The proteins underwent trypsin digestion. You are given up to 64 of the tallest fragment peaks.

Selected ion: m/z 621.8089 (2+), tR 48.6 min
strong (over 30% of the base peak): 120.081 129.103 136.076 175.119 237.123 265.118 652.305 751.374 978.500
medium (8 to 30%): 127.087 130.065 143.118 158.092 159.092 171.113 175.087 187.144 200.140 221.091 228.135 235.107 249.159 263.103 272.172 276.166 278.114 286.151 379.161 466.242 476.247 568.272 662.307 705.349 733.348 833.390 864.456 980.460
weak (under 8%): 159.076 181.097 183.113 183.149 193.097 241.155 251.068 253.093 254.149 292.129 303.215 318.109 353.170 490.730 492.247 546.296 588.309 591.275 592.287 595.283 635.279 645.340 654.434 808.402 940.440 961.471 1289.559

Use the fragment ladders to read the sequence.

The 2+ precursor ion, m/z 621.8089, has neutral mass 1241.603 Da.

In the y series, reading runs from the C-terminus and begins at water plus a proton (19.018):
y1 175.119: +156.101 = R
y3 466.242: +291.123 = a gap (could be Q + Y, in either order)
y4 595.283: +129.041 = E
y5 652.305: +57.022 = G
y6 751.374: +99.069 = V
y7 864.456: +113.082 = L/I
y8 978.500: +114.044 = N
The whole peptide (MH+) lies 264.11 above the last y ion, matching a gap (could be T + Y, in either order)

Here is the b series, read from the N-terminus and starting from a proton (1.007):
b2 265.118: +264.111 = a gap (could be T + Y, in either order)
b3 379.161: +114.043 = N
b4 492.247: +113.086 = L/I
b? 940.440: +448.193 = a gap, left open
Going from the last b ion to the whole peptide (MH+ minus water): 284.16 = a gap (could be Q + R, in either order)

Given the precursor mass, the b ion at 940.440 and the y ion at 466.242 break bonds that are 163.06 apart: Y
Given the precursor mass, the b ion at 940.440 and the y ion at 175.119 break bonds that are 128.06 apart: Q

The steps fix (264.111 Da)NLVGEYQR, where a mass stands for residues that they leave open. I and L are not distinguished.

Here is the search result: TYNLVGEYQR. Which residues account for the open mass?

- TY: calculated 264.111, observed 264.111
Its calculated mass is 1241.604 Da, and the precursor gives 1241.603.

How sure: 0.99
Fragment matches:
imm(Y): 136.076
y1-NH3: 158.092
y1: 175.119
int NL-CO: 200.140
int NL: 228.135
a2: 237.123
b2: 265.118
int YN: 278.114
y2-NH3: 286.151
int YQ: 292.129
b3: 379.161
y3: 466.242
b4: 492.247
y4: 595.283
y5-NH3: 635.279
y5: 652.305
y6: 751.374
y7: 864.456
b8: 940.440
y8-NH3: 961.471
y8: 978.500
Likely interfering peptide: YLTAKPDGTWAADAETR (3+), giving y2 276.166, y4 476.247, y5 591.275, y6 662.307, y7 733.348